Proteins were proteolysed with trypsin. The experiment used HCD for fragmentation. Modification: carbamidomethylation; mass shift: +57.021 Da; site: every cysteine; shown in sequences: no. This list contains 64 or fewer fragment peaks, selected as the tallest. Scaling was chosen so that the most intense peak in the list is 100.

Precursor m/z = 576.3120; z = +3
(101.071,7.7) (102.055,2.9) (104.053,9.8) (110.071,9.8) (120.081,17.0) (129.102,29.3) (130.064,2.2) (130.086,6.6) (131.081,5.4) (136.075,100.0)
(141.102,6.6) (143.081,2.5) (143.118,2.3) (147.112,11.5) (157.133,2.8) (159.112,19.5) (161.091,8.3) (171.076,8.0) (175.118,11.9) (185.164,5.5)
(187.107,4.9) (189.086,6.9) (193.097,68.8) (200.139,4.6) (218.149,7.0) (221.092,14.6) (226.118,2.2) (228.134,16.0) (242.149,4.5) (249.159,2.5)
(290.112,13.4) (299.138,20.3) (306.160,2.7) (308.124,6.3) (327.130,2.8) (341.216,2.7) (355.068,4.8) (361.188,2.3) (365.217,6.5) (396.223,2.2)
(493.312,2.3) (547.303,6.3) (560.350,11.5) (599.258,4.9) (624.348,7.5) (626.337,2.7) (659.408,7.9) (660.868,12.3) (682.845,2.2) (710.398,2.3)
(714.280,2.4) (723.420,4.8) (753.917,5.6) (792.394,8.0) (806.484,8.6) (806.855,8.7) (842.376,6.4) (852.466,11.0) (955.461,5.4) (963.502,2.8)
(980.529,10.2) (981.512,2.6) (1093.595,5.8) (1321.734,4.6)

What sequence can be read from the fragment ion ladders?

The neutral mass of the precursor (m/z 576.3120, 3+) is 1725.914 Da.

We read the y series from the C-terminus, starting from water plus a proton (19.018):
y1 147.112: +128.094 = K
y2 218.149: +71.037 = A
y3 365.217: +147.068 = F
y4 493.312: +128.095 = K
y5 624.348: +131.036 = M
y6 723.420: +99.072 = V
y7 852.466: +129.046 = E
y8 980.529: +128.063 = Q
y9 1093.595: +113.066 = L/I
MH+ minus the last y ion: 633.33 = an unresolved gap

From a start of one proton (1.007), the b ions read from the N-terminal end:
b2 221.092: +220.085 = a mass that would fit G + Y
b3 308.124: +87.032 = S

From b 308.124, y 1093.595 and the neutral mass: 326.21 = an unresolved gap

These steps get as far as {220.085}S{326.21}LQEVMKFAK, leaving the gaps open. I and L are not distinguished.

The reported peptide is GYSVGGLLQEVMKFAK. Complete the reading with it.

220.085 Da is GY, whose residues add up to 220.085.
326.21 Da is VGGL, whose residues add up to 326.195.
Peptide mass: 1725.912 Da (calculated).

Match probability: 99%
Explained peaks: 147.112: y1; 218.149: y2; 365.217: y3; 493.312: y4; 624.348: y5; 723.420: y6; 852.466: y7; 980.529: y8; 1093.595: y9; 547.303: y9++; 660.868: y12++; 710.398: y13++; 753.917: y14++; 221.092: b2; 308.124: b3; 129.102: y1-H2O; 130.086: y1-NH3; 200.139: y2-H2O; 963.502: y8-NH3; 290.112: b3-H2O; 193.097: a2; 159.112: internal-SV-CO; 187.107: internal-SV; 228.134: internal-GGL; 242.149: internal-LQ; 341.216: internal-GGLL; 101.071: Q immonium; 102.055: E immonium; 104.053: M immonium; 120.081: F immonium; 136.075: Y immonium